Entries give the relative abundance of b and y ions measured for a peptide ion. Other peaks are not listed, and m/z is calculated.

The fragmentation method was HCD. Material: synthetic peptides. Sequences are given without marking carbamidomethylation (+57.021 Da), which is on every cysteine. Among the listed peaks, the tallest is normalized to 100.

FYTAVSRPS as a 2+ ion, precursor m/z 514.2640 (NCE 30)
311.139 <23> b2
359.204 <9> y3
412.187 <7> b3
446.236 <42> y4
483.224 <2> b4
545.304 <37> y5
616.341 <38> y6
717.389 <100> y7
880.452 <8> y8

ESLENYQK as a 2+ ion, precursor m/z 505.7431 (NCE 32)
147.113 <46> y1
217.082 <18> b2
275.171 <31> y2
330.166 <3> b3
397.706 <10> y6 2+
438.235 <41> y3
552.278 <93> y4
681.320 <100> y5
794.404 <39> y6
881.436 <13> y7

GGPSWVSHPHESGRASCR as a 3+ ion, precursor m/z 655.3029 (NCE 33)
175.119 <9> y1
212.103 <4> b3
299.135 <8> b4
397.190 <4> y7 2+
485.214 <3> b5
530.241 <8> y9 2+
578.767 <58> y10 2+
647.297 <36> y11 2+
690.813 <100> y12 2+
740.347 <93> y13 2+
808.374 <7> b8
833.387 <46> y14 2+
876.903 <38> y15 2+
925.429 <3> y16 2+

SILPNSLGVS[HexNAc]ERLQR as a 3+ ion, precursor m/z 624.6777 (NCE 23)
201.123 <24> b2
314.207 <11> b3
574.307 <2> y8 2+
674.365 <2> y10 2+
731.386 <3> y11 2+
779.913 <100> y12 2+
836.455 <34> y13 2+